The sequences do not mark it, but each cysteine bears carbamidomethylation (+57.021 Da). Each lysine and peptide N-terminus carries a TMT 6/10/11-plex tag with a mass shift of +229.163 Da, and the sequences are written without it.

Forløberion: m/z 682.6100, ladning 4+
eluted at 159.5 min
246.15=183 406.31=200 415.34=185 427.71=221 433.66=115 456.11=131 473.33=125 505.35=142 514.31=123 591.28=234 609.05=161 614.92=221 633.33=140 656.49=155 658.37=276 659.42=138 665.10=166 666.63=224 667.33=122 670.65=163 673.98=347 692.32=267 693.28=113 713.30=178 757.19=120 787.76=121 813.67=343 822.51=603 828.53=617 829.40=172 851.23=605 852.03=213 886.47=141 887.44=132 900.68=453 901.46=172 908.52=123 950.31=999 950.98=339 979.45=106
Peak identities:
| m/z | ion |
|---|---|
| 950.31 | b15²⁺ |
| 828.53 | b20³⁺ |
| 851.23 | b13²⁺ |
| 900.68 | b14²⁺ |
| 813.67 | y14²⁺ |
| 658.37 | b4 |
| 692.32 | y6 |
| 591.28 | y5 |
| 614.92 | y16³⁺ |
| 415.34 | y7²⁺ |
| 246.15 | y2 |
| 829.40 | y7 |
| 886.47 | b6 |
| 659.42 | b4 isotope |
| 514.31 | y9²⁺ |
| 757.19 | y13²⁺ |
| 433.66 | y11³⁺ |
| 693.28 | y6 isotope |
| 979.45 | y17²⁺ |
Possible sequences:
1) ILMAIDSELVDRDVVHTSEEAR (prob. 99%)
Elemental formula: C113[13C]4H196N31[15N]O40S | Monoisotopic mass: 2726.4112 Da | Precursor mass error: -0.1 ppm | Neutral mass: 2726.411 Da | Residues whose order the peaks leave open: I1-A4, S7-E8, V10-D11, R12-D13, S18-E20, A21-R22

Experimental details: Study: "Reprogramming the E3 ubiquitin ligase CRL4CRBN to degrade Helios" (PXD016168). The biological source of the sample is Homo sapiens. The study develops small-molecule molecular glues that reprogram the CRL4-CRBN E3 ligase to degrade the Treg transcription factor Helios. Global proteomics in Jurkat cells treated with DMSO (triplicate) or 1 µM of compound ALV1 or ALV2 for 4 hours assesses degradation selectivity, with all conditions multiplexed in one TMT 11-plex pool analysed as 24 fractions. Conditions of this sample: run type: fraction series; strain: Jurkat; material: cells; health: T-cell acute lymphoblastic leukemia cell line; time: 4 hours; tmt channels: vehicle (DMSO) x3, ALV1 1 µM, ALV2 1 µM; fraction: 4. Digestion: trypsin. The mass spectrometer used was Orbitrap Fusion Lumos, with CID as the fragmentation method. The fragment scans are low resolution (about ±0.5 m/z).